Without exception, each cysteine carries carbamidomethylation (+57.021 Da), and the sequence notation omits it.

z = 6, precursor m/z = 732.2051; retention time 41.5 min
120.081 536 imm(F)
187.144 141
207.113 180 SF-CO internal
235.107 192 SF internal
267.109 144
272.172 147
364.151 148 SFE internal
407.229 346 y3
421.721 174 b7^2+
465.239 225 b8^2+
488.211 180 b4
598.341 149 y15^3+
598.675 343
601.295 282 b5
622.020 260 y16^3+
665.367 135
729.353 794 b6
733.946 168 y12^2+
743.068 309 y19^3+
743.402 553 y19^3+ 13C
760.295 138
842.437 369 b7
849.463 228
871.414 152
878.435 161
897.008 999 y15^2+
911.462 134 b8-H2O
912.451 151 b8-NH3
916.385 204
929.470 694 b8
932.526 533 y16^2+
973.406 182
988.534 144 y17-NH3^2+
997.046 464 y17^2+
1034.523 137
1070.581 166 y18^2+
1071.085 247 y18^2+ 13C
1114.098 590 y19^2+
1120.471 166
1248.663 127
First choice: TRDDIQLSPGQSM(+15.99)QDGVGFISFEAPNDTRPHIITIKPYK - probable
Formula: C193H303N53O62S; Calculated monoisotopic mass: 4387.1907 Da; Mass error: -0.9 ppm; Explained intensity: 79%; Bonds covered: 12 of 38; Observed mass: 4387.187 Da

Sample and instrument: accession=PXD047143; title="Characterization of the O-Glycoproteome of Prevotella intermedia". Organism(s): Prevotella intermedia ATCC 25611 = DSM 20706. Sample details: strain: ATCC 25611. The enzyme used for digestion was trypsin. Tandem mass spectra were obtained on Orbitrap Fusion Lumos.